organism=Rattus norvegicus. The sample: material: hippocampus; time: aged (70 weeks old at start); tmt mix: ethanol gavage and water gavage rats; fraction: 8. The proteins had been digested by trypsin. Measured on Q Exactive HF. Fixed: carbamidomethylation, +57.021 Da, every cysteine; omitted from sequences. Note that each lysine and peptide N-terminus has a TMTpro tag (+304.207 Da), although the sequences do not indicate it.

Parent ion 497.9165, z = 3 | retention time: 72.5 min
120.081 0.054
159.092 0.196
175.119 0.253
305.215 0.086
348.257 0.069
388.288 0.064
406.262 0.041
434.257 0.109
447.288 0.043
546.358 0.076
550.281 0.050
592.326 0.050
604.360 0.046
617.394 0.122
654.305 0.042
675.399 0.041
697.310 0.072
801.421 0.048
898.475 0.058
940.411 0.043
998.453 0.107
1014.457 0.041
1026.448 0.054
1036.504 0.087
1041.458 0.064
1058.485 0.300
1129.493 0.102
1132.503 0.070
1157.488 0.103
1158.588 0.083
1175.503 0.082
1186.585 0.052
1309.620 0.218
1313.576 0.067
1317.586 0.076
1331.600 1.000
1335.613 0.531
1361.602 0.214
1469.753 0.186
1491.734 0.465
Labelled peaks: -
Top candidate: not identified